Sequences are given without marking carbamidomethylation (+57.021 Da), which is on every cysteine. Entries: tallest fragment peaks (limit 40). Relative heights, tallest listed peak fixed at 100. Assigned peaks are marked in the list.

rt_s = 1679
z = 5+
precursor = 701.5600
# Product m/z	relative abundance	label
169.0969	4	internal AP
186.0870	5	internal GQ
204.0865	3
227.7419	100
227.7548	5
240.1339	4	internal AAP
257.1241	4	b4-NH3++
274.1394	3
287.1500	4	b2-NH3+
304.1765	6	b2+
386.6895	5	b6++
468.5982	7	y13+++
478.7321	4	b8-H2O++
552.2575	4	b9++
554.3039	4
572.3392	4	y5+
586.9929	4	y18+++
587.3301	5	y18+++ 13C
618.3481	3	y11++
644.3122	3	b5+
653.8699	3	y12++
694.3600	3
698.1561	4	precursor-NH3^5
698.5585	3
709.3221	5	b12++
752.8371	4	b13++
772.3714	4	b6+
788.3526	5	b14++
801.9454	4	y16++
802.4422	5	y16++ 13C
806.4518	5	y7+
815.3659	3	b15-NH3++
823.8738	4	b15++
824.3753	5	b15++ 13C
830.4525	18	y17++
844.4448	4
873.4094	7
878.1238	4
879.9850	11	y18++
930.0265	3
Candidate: FRPENQTTEGQESAAVVGGAAPAAMVKPHPTVQK (confident)
Theoretical neutral mass: 3502.7627 Da | Error: +0.3 ppm | Explained intensity: 52% | Bond coverage: 16 of 33

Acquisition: Digestion protease: trypsin. Fragmentation method: HCD.